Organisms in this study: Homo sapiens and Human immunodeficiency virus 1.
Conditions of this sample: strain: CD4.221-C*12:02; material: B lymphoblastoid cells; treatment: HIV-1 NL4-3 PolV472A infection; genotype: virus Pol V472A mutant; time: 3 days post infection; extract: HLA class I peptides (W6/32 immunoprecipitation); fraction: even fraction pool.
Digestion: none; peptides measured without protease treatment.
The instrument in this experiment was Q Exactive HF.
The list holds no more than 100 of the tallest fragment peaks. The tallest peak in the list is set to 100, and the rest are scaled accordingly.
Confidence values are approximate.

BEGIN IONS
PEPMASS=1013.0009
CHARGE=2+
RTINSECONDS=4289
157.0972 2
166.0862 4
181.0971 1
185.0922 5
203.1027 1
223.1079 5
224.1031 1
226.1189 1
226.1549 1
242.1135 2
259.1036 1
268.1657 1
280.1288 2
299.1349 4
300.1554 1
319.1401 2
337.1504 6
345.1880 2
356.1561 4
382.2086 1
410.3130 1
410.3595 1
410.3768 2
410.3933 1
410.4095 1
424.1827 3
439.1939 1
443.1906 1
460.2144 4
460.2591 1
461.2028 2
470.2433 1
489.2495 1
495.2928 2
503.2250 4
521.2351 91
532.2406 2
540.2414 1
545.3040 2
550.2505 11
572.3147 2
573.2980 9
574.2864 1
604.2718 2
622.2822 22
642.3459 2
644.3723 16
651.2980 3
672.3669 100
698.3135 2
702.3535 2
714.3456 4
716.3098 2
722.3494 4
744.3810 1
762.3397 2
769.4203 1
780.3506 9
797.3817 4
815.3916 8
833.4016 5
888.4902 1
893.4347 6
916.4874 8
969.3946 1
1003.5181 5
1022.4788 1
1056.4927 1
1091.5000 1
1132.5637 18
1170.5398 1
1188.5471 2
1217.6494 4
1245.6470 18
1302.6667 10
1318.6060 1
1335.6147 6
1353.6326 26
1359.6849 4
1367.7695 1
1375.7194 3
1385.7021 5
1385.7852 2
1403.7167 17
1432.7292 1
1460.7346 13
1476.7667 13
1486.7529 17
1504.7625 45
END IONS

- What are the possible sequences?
  STRDIVPFSELGTTPSGGGF - almost certain

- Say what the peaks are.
  157.0972 [int PS-CO], 166.0862 [y1], 185.0922 [int PS], 203.1027 [int TT], 223.1079 [y2], 224.1031 [int PSG-H2O], 242.1135 [int PSG], 259.1036 [int SGGG], 280.1288 [y3], 299.1349 [int PSGG], 300.1554 [int ELG], 319.1401 [y4-H2O], 337.1504 [y4], 345.1880 [b3], 356.1561 [int PSGGG], 424.1827 [y5], 443.1906 [b4-NH3], 460.2144 [b4], 461.2028 [int PFSE], 503.2250 [y6-H2O], 521.2351 [y6], 545.3040 [a5], 573.2980 [b5], 574.2864 [int PFSEL], 604.2718 [y7-H2O], 622.2822 [y7], 644.3723 [a6], 672.3669 [b6], 762.3397 [y9-H2O], 769.4203 [b7], 780.3506 [y9], 888.4902 [a8], 893.4347 [y10], 916.4874 [b8], 1003.5181 [b9], 1022.4788 [y11], 1091.5000 [y12-H2O], 1132.5637 [b10], 1217.6494 [a11], 1245.6470 [b11], 1302.6667 [b12], 1335.6147 [y14-H2O], 1353.6326 [y14], 1375.7194 [a13], 1385.7021 [b13-H2O], 1403.7167 [b13], 1476.7667 [a14], 1486.7529 [b14-H2O], 1504.7625 [b14]

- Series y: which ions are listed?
  y1, y2, y3, y4, y5, y6, y7, y9, y10, y11 and y14.

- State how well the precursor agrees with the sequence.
  The m/z should be 1012.9998 in theory, so the error is +1.1 ppm.